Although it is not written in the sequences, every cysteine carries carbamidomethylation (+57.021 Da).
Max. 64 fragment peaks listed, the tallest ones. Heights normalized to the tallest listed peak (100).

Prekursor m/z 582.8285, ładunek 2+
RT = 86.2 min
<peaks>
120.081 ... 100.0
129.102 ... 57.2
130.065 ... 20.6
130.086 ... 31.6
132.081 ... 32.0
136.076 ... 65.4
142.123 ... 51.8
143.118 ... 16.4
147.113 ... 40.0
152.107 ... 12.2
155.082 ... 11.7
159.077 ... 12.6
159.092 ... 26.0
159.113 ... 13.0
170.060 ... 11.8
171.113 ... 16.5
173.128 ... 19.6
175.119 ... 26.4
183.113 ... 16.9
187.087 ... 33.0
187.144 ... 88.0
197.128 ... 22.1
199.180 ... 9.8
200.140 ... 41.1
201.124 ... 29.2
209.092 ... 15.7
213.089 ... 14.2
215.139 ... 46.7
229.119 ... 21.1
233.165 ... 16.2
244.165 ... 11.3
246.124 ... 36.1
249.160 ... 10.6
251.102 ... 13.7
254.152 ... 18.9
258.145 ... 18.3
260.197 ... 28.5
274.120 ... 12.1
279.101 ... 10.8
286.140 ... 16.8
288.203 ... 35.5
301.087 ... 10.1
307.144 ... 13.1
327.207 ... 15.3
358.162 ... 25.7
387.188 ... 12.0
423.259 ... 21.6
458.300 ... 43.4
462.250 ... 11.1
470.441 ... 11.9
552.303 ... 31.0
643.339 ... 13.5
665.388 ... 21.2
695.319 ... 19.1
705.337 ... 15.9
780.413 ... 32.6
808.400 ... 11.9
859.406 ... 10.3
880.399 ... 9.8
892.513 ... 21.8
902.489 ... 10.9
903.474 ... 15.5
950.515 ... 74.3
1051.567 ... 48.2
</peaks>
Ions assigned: y1 +K at 147.113; y2 +I at 260.197; y3 +Y at 423.259; y4 +E at 552.303; y5 +I at 665.388; y6 +D at 780.413; y8 +GL at 950.515; y9 +T at 1051.567; b2 +IT at 215.139; y1-H2O at 129.102; y1-NH3 at 130.086; b2-H2O at 197.128; b3-H2O at 254.152; a2 at 187.144; a3 at 244.165; int GLD at 286.140; int DIE at 358.162; int TGLD at 387.188; Imm-Y at 136.076
Putative peptide: ITGLDIEYIK (99%)
Molecular formula: C54H89N11O17; Measured neutral mass: 1163.642 Da; Order taken from the database: G3-L4

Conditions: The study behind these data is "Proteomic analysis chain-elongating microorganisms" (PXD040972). Recorded for this sample: organism: Clostridium kluyveri-dominated enrichment culture; material: cell pellet; medium: mineral medium. The protease here was trypsin. Acquisition: HCD on Q Exactive.